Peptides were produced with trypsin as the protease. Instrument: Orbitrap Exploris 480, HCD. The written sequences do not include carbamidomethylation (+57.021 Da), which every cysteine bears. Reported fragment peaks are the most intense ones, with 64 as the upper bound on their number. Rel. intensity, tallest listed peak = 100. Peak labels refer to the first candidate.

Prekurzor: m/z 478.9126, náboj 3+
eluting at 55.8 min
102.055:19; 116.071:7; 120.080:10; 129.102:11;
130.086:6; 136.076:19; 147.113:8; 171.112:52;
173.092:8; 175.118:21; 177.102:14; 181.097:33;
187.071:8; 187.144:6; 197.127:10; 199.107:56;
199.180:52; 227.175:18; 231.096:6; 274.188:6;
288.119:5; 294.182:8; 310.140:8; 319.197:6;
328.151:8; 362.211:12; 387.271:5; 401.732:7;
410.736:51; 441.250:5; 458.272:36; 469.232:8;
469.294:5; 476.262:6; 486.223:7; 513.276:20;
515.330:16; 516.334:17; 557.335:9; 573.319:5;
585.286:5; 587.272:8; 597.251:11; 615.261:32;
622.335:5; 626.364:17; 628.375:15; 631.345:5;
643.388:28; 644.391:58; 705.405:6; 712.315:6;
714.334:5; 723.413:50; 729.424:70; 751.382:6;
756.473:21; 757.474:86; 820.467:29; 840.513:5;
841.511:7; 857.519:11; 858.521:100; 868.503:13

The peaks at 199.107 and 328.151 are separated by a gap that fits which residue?
The difference is 129.044, which corresponds to glutamate (E), residue mass 129.043.

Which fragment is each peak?
102.055 -> immonium E, 116.071 -> y2-17^2, 129.102 -> y1-18, 130.086 -> y1-17, 147.113 -> y1, 171.112 -> a2, 181.097 -> b2-18, 199.107 -> b2, 288.119 -> int(ETG), 310.140 -> b3-18, 319.197 -> y3, 328.151 -> b3, 362.211 -> y7^2, 401.732 -> y8-18^2, 410.736 -> y8^2, 476.262 -> int(PLGHA), 486.223 -> b5, 513.276 -> y5, 585.286 -> b12-18^2, 597.251 -> b6-18, 615.261 -> b6, 626.364 -> y6, 705.405 -> y7-18, 712.315 -> b7, 723.413 -> y7, 820.467 -> y8

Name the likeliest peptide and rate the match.
PTETGEPPLGHATK (prob. 0.99)

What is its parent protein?
Leucine--tRNA ligase (leuS, A0A412YBR2, Bacteroides intestinalis), residues 539 to 552 (not unique: other genes encoding it, 1).

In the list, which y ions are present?
y1, y3, y5, y6, y7 and y8.

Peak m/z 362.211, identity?
m/z 362.211 is due to y7^2, that is, the last 7 residues (PLGHATK), charge 2+.